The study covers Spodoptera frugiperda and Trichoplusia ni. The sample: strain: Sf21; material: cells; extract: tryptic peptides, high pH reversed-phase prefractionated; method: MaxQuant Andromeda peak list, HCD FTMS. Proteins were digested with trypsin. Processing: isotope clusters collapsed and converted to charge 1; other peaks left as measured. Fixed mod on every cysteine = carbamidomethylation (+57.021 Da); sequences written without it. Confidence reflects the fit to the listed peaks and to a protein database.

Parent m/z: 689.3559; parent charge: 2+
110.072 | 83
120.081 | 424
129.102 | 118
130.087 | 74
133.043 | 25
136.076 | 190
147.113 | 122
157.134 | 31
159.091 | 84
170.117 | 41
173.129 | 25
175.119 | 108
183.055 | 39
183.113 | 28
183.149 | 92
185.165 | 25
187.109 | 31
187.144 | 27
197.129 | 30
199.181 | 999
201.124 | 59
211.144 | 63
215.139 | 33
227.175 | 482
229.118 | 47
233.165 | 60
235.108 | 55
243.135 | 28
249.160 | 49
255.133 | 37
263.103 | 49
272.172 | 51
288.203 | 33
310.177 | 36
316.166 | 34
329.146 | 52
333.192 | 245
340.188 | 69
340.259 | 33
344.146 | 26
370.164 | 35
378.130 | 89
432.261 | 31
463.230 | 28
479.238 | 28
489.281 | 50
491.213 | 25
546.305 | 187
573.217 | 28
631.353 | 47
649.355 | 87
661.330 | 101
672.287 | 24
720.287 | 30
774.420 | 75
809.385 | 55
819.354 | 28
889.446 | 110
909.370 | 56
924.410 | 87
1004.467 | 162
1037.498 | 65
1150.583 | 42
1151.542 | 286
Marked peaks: {"y1 +K": 147.113, "y2 +W": 333.192, "y3 +V": 432.261, "y5 +GG": 546.305, "y6 +D": 661.330, "y7 +L": 774.420, "y9 +DD": 1004.467, "y10 +F": 1151.542, "b2 +IL": 227.175, "b4 +FD": 489.281, "b8": 889.446, "y1-H2O": 129.102, "y1-NH3": 130.087, "y2-NH3": 316.166, "a2": 199.181, "internal-DL-CO": 201.124, "internal-DL": 229.118, "internal-FD-CO": 235.108, "internal-FD": 263.103, "internal-DGGV": 329.146, "internal-DDL": 344.146, "internal-FDD": 378.130, "internal-LFDD": 491.213, "F immonium": 120.081, "W immonium": 159.091}
Possible peptides: {"ILFDDLDGGVWK": "confident, 99%"}
Formula: C65H96N14O19 | Calculated monoisotopic mass: 1376.6976 Da | Mass error: -0.3 ppm | Explained intensity: 68% | Cleavages seen: 10 of 11 | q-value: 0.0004 | Taxon: Spodoptera frugiperda | Neutral mass: 1376.697 Da | Residues the ladder does not order: none